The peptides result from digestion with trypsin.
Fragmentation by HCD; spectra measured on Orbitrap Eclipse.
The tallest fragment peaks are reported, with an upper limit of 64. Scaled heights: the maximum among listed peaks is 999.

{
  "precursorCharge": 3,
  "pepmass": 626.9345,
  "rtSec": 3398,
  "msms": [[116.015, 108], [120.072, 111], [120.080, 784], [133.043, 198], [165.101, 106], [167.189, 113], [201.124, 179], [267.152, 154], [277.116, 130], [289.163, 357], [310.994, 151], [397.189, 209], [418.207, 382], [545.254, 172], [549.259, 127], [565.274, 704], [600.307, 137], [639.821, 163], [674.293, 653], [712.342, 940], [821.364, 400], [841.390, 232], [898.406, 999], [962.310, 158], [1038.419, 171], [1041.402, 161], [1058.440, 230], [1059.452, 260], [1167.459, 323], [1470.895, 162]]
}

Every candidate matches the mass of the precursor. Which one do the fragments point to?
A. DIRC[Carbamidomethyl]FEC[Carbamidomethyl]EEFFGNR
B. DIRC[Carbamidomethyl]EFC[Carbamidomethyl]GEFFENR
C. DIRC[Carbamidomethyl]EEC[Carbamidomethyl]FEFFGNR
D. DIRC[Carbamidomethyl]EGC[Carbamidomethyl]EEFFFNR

Answer: B

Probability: 0.99
Fragment matches:
y2 289.16
y3 418.21
y4 565.27
y5 712.34
y6 841.39
y7 898.41
y8 1058.44
b4 545.25
b5 674.29
b6 821.36
b8 1038.42
b9 1167.46
y8-17 1041.40
a2 201.12
imm(F) 120.08
imm(C(cam)) 133.04
y8 isotope 1059.45